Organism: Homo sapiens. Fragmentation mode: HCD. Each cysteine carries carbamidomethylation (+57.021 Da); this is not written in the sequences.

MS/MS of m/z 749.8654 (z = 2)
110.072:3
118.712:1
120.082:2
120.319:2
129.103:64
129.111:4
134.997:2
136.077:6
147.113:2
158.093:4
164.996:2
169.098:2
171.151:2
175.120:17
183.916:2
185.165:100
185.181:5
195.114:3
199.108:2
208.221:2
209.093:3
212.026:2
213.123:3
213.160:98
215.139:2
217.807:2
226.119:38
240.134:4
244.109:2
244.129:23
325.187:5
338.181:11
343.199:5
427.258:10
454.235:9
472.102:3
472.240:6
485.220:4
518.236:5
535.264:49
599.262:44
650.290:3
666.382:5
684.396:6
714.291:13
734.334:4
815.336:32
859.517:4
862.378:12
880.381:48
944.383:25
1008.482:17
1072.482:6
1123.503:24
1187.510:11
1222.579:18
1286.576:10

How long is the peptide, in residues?
Length: 12 residues.

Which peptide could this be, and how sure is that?
- LVVDKETDNM[+15.9949]YR (very high, 99%)

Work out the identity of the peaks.
175.12 y1+, 338.18 y2+, 485.22 y3+, 599.26 y4+, 714.29 y5+, 815.34 y6+, 944.38 y7+, 1072.48 y8+, 1187.51 y9+, 1286.58 y10+, 213.16 b2+, 427.26 b4+, 684.40 b6+, 158.09 y1-NH3+, 535.26 y4-CH4SO+, 650.29 y5-CH4SO+, 880.38 y7-CH4SO+, 1008.48 y8-CH4SO+, 1123.50 y9-CH4SO+, 1222.58 y10-CH4SO+, 666.38 b6-H2O+, 185.17 a2+, 244.13 internal-DK, 343.20 internal-VDK, 472.24 internal-VDKE, 136.08 Y immonium

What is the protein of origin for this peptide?
Na(+)/H(+) exchange regulatory cofactor NHE-RF3 (PDZK1, Q5T2W1), residues 318 to 329; number of other genes with the same peptide: 1.